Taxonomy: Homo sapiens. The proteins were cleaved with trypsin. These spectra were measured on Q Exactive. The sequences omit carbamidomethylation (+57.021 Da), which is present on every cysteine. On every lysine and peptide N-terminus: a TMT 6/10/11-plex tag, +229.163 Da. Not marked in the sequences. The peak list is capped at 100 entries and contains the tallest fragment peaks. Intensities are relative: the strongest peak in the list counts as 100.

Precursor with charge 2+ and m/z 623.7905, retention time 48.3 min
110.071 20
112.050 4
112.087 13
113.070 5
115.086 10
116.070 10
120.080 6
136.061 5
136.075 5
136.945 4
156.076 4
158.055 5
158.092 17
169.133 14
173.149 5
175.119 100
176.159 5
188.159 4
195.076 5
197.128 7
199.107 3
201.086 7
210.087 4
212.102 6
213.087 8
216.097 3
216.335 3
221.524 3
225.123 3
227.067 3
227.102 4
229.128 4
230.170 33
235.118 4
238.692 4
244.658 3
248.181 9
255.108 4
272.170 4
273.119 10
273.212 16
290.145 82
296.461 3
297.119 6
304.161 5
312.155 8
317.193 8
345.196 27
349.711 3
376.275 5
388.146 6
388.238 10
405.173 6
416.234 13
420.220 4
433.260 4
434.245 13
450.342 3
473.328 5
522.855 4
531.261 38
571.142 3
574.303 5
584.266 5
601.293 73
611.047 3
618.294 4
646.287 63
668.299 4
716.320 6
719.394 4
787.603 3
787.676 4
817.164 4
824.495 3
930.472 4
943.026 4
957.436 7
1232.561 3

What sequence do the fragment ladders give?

The neutral mass of the precursor (m/z 623.7905, 2+) is 1245.566 Da.

y series from the C-terminal end, starting value H2O + H+ (19.018):
y1 175.119: +156.101 = R
y2 290.145: +115.026 = D
y3 405.173: +115.028 = D
y5 601.293: +196.120 = maybe P + V; order not shown
y6 716.320: +115.027 = D
From the last y ion up to MH+: 530.25 = maybe D + W, after taking off the terminal +229.16; order not shown

Stepping through the b ions from the N-terminus, beginning from a proton (1.007):
b1 345.196: +344.189 = D with the terminal +229.16
b2 416.234: +71.038 = A
b3 531.261: +115.027 = tentatively D
b4 646.287: +115.026 = D
b? 957.436: +311.149 = an unread stretch
Last b ion to MH+ minus water: 271.13 = maybe D + R; order not shown

The steps fix DA[gap 115.027]D[gap 196.120]DDR, where a mass stands for residues that they leave open.

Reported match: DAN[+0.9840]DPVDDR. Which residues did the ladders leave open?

N[+0.9840] weighs 115.027, for the gap of 115.027.
PV weighs 196.121, for the gap of 196.120.
Peptide mass: 1245.568 Da (calculated).

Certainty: confident, 99%
Peak assignments: 175.119 [y1]; 290.145 [y2]; 601.293 [y5]; 646.287 [b4]; 531.261 [b3]; 230.170 [intact tag]; 345.196 [b1]; 158.092 [y1-NH3]; 169.133 [int(PV-CO)]; 112.087 [imm. R-NH3]; 416.234 [b2]; 273.119 [y2-NH3]; 388.238 [a2]; 213.087 [int(DP)]; 312.155 [int(DPV)]; 197.128 [int(PV)]; 957.436 [b7]; 716.320 [y6]; 405.173 [y3]; 388.146 [y3-NH3]; 584.266 [y5-NH3]; 618.294 [a4]